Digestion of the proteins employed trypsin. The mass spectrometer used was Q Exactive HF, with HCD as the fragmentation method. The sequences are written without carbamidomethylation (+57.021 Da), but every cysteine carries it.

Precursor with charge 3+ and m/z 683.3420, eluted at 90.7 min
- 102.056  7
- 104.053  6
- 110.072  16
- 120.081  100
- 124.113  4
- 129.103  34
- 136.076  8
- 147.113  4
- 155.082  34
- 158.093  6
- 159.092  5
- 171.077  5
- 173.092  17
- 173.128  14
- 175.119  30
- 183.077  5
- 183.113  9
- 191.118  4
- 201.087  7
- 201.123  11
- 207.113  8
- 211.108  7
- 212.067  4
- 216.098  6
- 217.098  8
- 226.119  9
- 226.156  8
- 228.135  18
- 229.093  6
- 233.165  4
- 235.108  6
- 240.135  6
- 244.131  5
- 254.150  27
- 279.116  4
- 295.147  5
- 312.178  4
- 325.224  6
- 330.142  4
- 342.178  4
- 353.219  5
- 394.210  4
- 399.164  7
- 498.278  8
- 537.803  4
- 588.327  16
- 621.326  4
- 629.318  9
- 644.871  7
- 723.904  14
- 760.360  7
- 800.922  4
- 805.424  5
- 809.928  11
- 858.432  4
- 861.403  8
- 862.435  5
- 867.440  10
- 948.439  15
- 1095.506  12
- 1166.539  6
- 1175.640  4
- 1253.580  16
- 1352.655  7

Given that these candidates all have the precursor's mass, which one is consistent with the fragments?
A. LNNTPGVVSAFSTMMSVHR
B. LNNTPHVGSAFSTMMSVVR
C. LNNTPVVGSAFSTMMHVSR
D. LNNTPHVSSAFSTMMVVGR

A (LNNTPGVVSAFSTMMSVHR).

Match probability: 99%
Peak assignments:
175.12 y1
312.18 y2
498.28 y4
629.32 y5
760.36 y6
861.40 y7
948.44 y8
1095.51 y9
1166.54 y10
1253.58 y11
1352.66 y12
228.14 b2
342.18 b3
158.09 y1-17
295.15 y2-17
211.11 b2-17
155.08 PG internal
207.11 FS-28 internal
216.10 NT internal
217.10 FS-18 internal
229.09 NN internal
235.11 FS internal
254.15 PGV internal
330.14 NNT internal
353.22 PGVV internal
104.05 M immonium
110.07 H immonium
120.08 F immonium